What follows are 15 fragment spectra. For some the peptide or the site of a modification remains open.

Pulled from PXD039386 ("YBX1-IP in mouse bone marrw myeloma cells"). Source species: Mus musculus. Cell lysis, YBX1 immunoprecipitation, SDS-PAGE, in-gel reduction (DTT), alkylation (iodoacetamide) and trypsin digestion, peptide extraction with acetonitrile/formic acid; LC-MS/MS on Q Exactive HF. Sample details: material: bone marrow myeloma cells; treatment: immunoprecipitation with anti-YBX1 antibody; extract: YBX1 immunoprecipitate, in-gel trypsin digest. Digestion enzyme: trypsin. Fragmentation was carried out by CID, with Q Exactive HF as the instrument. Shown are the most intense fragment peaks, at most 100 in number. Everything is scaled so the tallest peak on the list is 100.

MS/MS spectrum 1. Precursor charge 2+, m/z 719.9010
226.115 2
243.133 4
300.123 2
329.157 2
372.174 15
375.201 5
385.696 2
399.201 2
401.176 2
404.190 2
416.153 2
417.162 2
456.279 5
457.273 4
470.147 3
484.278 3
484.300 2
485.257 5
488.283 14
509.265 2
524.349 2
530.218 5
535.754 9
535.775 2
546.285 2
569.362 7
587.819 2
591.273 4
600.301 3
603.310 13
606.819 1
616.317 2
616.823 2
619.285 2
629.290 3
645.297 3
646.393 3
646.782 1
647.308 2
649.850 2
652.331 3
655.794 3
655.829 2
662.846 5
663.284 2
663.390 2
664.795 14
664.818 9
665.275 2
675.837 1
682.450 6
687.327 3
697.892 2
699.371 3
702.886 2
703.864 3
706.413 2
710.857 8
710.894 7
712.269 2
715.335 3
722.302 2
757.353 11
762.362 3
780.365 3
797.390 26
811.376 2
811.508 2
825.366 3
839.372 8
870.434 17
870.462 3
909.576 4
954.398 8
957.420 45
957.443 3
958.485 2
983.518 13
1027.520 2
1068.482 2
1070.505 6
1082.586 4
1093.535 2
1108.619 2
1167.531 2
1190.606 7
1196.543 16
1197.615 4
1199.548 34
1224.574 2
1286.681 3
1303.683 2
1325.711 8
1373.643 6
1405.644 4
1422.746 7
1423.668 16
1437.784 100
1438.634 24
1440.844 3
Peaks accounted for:
401.176,y(3)
530.218,y(4)
629.290,y(5)
757.353,y(6)
870.434,y(7)
983.518,y(8)
1082.586,y(9)
1197.615,y(10)
1325.711,y(11)
456.279,b(4)
569.362,b(5)
682.450,b(6)
909.576,b(8)
710.894,p-18(2+)
Possible identities:
#1 LKDVLLQVED(-h2o)ER - long shot, 20%
#2 LKDVLLQVEDE(-h2o)R - long shot, 15%
The doubt is over which residue is modified.

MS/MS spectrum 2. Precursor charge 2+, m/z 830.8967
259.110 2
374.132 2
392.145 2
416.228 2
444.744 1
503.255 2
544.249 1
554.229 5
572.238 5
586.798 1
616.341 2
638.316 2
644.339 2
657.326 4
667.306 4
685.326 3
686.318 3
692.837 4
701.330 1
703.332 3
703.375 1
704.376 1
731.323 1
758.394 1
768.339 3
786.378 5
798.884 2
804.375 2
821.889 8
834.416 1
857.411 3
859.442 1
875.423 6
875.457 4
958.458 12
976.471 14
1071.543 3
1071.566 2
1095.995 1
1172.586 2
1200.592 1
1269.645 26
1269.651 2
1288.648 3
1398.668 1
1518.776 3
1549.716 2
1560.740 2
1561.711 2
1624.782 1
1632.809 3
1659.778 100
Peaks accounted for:
416.228,y(4)
503.255,y(5)
616.341,y(6)
703.375,y(7)
875.423,y(9)
976.471,y(10)
1172.586,y(12)
586.798,y(12)(2+)
1269.645,y(13)
692.837,y(14)(2+)
392.145,b(3)
572.238,b(5)
685.326,b(6)
786.378,b(7)
857.411,y(9)-18
958.458,y(10)-18
1071.543,y(11)-18
259.110,b(2)-18
374.132,b(3)-18
554.229,b(5)-18
667.306,b(6)-18
657.326,a(6)
821.889,p-18(2+)
Possible identities:
#1 EFDPT(-h2o)ITDGSLSGPSR - likely, 65%
#2 EFDPTIT(-h2o)DGSLSGPSR - long shot, 20%
#3 EFDPTITD(-h2o)GSLSGPSR - long shot, 5%
The doubt is over which residue is modified.
Protein's organism: Mus musculus

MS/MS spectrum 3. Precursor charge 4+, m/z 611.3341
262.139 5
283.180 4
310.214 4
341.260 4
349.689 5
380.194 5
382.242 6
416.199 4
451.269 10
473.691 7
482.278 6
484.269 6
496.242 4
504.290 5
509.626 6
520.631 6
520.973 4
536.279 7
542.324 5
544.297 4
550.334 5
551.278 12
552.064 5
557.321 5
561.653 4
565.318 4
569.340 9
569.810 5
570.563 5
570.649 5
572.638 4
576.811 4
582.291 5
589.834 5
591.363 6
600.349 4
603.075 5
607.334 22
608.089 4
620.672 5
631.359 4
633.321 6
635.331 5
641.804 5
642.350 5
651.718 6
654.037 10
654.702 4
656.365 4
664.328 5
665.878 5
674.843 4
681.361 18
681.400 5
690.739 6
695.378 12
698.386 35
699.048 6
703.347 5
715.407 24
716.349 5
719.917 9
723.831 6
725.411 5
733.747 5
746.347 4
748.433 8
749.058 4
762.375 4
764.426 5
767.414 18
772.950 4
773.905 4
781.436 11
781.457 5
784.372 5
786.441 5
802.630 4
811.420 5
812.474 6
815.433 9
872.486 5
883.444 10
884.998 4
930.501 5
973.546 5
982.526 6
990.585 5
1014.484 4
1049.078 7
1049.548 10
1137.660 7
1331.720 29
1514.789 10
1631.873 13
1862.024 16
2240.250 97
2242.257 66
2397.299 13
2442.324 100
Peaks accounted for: none made
Possible identities: no reliable match

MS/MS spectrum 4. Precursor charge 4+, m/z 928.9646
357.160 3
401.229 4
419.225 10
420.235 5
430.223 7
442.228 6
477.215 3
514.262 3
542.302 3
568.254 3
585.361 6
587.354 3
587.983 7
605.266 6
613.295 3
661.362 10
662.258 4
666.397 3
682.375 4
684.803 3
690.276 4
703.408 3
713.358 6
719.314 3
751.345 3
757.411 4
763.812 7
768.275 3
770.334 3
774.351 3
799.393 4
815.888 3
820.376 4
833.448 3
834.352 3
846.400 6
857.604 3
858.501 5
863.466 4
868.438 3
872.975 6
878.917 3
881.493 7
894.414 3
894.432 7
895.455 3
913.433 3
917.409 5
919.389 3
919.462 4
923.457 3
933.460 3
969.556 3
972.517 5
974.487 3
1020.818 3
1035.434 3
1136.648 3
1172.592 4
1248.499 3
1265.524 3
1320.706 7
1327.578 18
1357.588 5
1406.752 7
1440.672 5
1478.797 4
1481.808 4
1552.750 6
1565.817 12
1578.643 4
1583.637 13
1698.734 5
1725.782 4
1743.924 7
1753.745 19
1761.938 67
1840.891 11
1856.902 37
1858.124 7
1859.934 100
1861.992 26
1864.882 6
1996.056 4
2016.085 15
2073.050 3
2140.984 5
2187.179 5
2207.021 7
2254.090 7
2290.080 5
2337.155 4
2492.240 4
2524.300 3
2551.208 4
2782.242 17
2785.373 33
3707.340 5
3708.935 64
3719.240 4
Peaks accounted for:
585.361,y(5)
1136.648,y(10)
1320.706,y(12)
1478.797,y(14)
1565.817,y(15)
1761.938,y(17)
587.983,y(17)(3+)
2187.179,y(22)
477.215,b(5)
605.266,b(6)
719.314,b(7)
834.352,b(8)
1265.524,b(13)
1583.637,b(16)
1753.745,b(18)
1743.924,y(17)-18
872.975,y(17)-17(2+)
1248.499,b(13)-17
1856.902,p(2+)
442.228,internal PVSAS
Possible identities:
#1 GTGFNQNN(deam)GTGSENFGLGVVPVSASPSSVEVHPVLEK - very likely, 85%
Protein's organism: Mus musculus

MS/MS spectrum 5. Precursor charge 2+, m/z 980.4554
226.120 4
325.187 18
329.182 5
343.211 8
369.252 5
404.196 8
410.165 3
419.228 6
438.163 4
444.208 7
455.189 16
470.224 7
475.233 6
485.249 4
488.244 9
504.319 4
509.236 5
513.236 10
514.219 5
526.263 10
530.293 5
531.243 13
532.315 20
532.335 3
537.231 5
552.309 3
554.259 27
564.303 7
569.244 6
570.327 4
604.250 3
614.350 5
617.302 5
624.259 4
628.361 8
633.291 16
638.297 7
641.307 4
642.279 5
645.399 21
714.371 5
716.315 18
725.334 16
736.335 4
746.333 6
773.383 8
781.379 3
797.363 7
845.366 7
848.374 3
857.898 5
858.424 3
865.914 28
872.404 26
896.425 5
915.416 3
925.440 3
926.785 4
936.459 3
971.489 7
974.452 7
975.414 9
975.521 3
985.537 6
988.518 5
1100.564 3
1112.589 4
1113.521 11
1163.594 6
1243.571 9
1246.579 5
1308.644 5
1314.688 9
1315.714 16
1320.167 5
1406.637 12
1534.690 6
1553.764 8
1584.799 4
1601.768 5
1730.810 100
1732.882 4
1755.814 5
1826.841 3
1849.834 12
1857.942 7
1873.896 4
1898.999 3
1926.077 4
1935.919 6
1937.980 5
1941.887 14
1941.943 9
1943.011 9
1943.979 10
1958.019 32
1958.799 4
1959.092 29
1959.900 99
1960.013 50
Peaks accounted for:
404.196,y(3)
475.233,y(4)
638.297,y(5)
725.334,y(6)
872.404,y(7)
1243.571,y(10)
1406.637,y(11)
1730.810,y(14)
865.914,y(14)(2+)
455.189,b(4)
554.259,b(5)
975.414,b(8)
438.163,b(4)-17
537.231,b(5)-17
526.263,a(5)
325.187,internal PQV
746.333,internal PQVYEE
Possible identities:
#1 (cam)-GDPQVYEELFSYAC(cam)PK - toss-up, 60%
#2 GD(cam)PQVYEELFSYAC(cam)PK - long shot, 10%
The doubt is over which residue is modified.

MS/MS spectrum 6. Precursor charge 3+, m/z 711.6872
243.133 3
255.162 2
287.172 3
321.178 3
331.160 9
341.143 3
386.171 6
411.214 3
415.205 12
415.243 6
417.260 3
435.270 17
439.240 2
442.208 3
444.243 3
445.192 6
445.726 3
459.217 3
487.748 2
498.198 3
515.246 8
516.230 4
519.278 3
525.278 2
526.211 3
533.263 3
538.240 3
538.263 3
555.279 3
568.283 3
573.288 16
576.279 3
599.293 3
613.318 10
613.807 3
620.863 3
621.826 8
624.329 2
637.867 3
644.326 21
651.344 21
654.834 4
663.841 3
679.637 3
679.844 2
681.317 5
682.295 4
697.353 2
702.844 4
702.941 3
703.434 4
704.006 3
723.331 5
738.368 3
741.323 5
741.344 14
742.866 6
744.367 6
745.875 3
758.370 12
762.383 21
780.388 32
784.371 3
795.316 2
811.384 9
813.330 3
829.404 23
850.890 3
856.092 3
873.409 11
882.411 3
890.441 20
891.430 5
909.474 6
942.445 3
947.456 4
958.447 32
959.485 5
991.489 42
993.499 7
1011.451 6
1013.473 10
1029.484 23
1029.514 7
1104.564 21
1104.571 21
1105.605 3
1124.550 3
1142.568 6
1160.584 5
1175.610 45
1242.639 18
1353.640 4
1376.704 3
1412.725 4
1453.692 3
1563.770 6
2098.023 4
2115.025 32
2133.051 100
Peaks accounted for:
435.270,y(3)
651.344,y(5)
762.383,y(6)
890.441,y(7)
445.726,y(7)(2+)
991.489,y(8)
1104.571,y(9)
1175.610,y(10)
331.160,b(3)
444.243,b(4)
573.288,b(5)
644.326,b(6)
758.370,b(7)
829.404,b(8)
415.205,b(8)(2+)
958.447,b(9)
1029.484,b(10)
515.246,b(10)(2+)
1142.568,b(11)
417.260,y(3)-18
533.263,y(4)-17
744.367,y(6)-18
873.409,y(7)-17
679.844,y(12)-17(2+)
555.279,b(5)-18
741.344,b(7)-17
811.384,b(8)-18
1124.550,b(11)-18
613.318,b(12)-18(2+)
613.807,b(12)-17(2+)
2133.051,p
243.133,internal LE
341.143,internal TQE(-h2o)
445.192,internal SDLE
Possible identities:
#1 KSDLEANAEALTQE(-h2o)TDFLR - very likely, 85%

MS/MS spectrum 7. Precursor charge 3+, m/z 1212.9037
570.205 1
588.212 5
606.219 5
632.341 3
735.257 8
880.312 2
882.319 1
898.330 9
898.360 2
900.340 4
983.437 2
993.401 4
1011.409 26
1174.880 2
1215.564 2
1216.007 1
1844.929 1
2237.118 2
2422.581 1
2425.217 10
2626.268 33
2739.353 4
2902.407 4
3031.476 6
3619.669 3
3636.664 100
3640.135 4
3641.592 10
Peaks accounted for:
632.341,y(6)
1844.929,y(17)
2237.118,y(21)
2626.268,y(24)
2739.353,y(25)
2902.407,y(26)
3031.476,y(27)
606.219,b(6)
735.257,b(7)
898.330,b(8)
1011.409,b(9)
588.212,b(6)-18
880.312,b(8)-18
993.401,b(9)-18
3636.664,p
Possible identities:
#1 DGSC(cam)SVEYIPYEAGTYSLNVTYGGH(cam)QVPGSPFK - long shot, 30%

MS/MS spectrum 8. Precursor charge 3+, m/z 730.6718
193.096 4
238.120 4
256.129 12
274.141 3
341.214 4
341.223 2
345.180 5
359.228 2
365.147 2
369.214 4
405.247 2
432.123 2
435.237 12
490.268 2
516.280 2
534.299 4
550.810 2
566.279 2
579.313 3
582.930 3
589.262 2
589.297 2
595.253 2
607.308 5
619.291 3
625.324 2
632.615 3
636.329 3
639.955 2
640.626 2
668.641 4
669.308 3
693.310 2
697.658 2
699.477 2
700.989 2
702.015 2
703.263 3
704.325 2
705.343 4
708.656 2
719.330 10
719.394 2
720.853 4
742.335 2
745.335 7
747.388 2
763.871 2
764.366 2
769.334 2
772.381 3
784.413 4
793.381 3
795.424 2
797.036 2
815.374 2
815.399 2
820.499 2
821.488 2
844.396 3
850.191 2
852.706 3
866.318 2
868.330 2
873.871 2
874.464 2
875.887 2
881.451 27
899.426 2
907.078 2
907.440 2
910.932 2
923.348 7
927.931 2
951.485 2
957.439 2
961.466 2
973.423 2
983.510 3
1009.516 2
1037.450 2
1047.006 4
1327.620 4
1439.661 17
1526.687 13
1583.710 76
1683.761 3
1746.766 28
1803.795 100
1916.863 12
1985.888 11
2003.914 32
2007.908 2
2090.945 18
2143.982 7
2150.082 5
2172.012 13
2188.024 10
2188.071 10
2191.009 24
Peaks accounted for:
435.237,y(3)
534.299,y(4)
784.413,y(6)
881.451,y(7)
1439.661,y(11)
1526.687,y(12)
1583.710,y(13)
1746.766,y(14)
1803.795,y(15)
1916.863,y(16)
2003.914,y(17)
668.641,y(17)(3+)
2090.945,y(18)
697.658,y(18)(3+)
274.141,b(3)
607.308,b(6)
1985.888,y(17)-18
1037.450,y(18)-17(2+)
256.129,b(3)-18
369.214,b(4)-18
589.297,b(6)-18
579.313,a(6)
345.180,internal SSLG
365.147,internal GYGS
Possible identities:
#1 VSSLGYGSGFC(cam)H(cam)PSYVPYR - likely, 70%

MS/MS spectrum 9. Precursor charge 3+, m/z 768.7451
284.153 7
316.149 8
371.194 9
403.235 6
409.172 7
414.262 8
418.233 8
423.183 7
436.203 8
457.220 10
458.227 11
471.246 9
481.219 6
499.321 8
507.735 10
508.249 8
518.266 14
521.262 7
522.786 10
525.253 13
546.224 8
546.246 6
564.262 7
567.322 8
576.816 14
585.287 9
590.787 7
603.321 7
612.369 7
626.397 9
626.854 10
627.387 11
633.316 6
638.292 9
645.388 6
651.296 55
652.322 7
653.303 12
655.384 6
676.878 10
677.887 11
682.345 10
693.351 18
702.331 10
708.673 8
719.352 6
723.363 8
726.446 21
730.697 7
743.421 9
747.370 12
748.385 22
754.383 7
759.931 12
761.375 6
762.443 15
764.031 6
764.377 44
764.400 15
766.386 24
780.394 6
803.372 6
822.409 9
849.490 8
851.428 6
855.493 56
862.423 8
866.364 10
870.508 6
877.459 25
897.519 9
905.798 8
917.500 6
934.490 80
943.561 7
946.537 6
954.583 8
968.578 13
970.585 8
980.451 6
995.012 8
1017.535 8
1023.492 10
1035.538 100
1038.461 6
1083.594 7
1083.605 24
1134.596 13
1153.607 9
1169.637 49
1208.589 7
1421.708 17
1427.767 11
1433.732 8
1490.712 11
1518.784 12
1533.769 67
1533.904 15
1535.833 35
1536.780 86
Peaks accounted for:
436.203,y(4)
564.262,y(5)
651.296,y(6)
764.377,y(7)
877.459,y(8)
934.490,y(9)
1035.538,y(10)
518.266,y(10)(2+)
1134.596,y(11)
499.321,b(4)
627.387,b(5)
726.446,b(6)
855.493,b(7)
968.578,b(8)
1083.605,b(9)
1427.767,b(13)
546.246,y(5)-18
1017.535,y(10)-18
1153.607,b(10)-17
576.816,b(10)-18(2+)
626.854,b(11)-17(2+)
676.878,b(12)-18(2+)
316.149,internal LDS
Possible identities:
#1 VTK(cam)LQVELDSVTGLLSQSDSK - toss-up, 55%
#2 (cam)-VTKLQVELDSVTGLLSQSDSK - long shot, 15%
The doubt is over which residue is modified.

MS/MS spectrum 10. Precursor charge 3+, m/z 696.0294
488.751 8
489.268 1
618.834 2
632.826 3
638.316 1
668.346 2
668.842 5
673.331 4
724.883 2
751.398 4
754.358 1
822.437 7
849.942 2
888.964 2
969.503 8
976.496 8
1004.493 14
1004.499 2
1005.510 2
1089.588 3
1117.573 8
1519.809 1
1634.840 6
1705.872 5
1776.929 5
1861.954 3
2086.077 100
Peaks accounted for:
638.316,y(6)
751.398,y(7)
822.437,y(8)
969.503,y(9)
849.942,y(15)(2+)
1861.954,y(16)
673.331,b(5)
1004.493,b(8)
1117.573,b(9)
632.826,b(10)(2+)
668.346,b(11)(2+)
724.883,b(12)(2+)
1519.809,b(13)
1634.840,b(14)
1705.872,b(15)
1776.929,b(16)
888.964,b(16)(2+)
976.496,a(8)
1089.588,a(9)
2086.077,p
Possible identities:
#1 (pyro)-ELYERPPHLFAIADAAYK - likely, 75%

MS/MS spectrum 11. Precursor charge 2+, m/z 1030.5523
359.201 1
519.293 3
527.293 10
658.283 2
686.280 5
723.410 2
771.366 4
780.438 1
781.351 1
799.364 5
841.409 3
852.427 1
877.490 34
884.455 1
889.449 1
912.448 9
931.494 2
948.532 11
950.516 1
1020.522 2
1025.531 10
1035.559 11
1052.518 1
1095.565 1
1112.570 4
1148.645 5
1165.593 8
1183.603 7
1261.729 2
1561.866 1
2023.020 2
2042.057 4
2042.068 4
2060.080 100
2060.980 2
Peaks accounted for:
359.201,y(3)
527.293,y(5)
723.410,y(7)
780.438,y(8)
877.490,y(9)
948.532,y(10)
1035.559,y(11)
1148.645,y(12)
1261.729,y(13)
686.280,b(6)
799.364,b(7)
912.448,b(8)
1025.531,b(9)
1112.570,b(10)
1183.603,b(11)
931.494,y(10)-17
781.351,b(7)-18
1165.593,b(11)-18
658.283,a(6)
771.366,a(7)
884.455,a(8)
2060.080,p
519.293,internal PGPVPA
Possible identities:
#1 APEDSWLLLSAPGPVPASPR - near certain, 99%
Protein's organism: Mus musculus

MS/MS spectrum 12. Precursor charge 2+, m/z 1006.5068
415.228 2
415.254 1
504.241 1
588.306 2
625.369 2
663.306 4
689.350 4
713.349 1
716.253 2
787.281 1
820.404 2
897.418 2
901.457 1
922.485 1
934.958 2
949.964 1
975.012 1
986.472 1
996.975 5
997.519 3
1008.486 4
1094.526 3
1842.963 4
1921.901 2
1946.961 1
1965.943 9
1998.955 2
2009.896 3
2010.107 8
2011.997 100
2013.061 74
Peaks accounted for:
949.964,y(16)(2+)
588.306,b(5)
689.350,b(6)
897.418,b(8)-18
2011.997,p
Possible identities:
#1 LPYDVTPEQALSH(cam)EEVK - long shot, 20%
#2 LPYDVTPE(cam)QALSHEEVK - long shot, 5%
#3 LPYDVTPEQALSHE(cam)EVK - long shot, 5%
#4 LPYDVTPEQALSHEE(cam)VK - long shot, 5%
The doubt is over which residue is modified.

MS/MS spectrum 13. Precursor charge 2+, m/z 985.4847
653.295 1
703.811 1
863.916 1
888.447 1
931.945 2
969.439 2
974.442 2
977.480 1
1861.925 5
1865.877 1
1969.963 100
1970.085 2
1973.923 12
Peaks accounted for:
888.447,y(18)(2+)
653.295,b(7)
974.442,b(10)
1969.963,p
Possible identities:
#1 PPNAGESPHSPGVEDAPIAK - toss-up, 60%

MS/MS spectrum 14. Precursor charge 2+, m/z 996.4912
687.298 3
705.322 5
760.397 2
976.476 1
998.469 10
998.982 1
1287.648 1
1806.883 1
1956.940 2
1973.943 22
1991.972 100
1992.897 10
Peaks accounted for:
760.397,y(8)
976.476,y(10)
1287.648,y(13)
1806.883,y(17)
705.322,b(5)
687.298,b(5)-18
1991.972,p
Possible identities:
#1 (cam)-QKEFDPTITDGSLSGPSR - long shot, 35%

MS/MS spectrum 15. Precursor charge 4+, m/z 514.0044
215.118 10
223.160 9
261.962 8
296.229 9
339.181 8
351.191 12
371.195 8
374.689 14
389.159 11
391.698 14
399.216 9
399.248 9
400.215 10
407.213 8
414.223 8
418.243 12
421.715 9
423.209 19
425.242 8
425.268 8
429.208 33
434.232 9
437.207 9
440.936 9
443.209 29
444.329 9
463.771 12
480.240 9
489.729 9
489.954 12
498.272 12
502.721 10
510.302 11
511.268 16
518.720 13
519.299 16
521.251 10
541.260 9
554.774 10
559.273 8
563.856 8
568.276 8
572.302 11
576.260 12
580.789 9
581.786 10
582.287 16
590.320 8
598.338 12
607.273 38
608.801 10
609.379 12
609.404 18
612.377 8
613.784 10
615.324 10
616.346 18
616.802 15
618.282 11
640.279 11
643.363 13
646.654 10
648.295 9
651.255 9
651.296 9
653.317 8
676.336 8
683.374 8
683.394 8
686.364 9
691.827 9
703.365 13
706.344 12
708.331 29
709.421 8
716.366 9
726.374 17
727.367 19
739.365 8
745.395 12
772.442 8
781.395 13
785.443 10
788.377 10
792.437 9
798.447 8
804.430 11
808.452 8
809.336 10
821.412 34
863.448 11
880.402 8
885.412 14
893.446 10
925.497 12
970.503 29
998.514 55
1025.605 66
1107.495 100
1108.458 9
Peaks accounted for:
607.273,y(5)
708.331,y(6)
821.412,y(7)
423.209,b(3)
651.296,b(5)
885.412,b(7)
443.209,b(7)(2+)
616.802,b(10)(2+)
521.251,b(13)(3+)
Possible identities:
#1 RHEMPPHIYAITDT(-h2o)AYR - toss-up, 45%
#2 RHEMPPHIYAITD(-h2o)TAYR - long shot, 30%
#3 RHEMPPHIYAIT(-h2o)DTAYR - long shot, 5%
The doubt is over which residue is modified.
Protein's organism: Mus musculus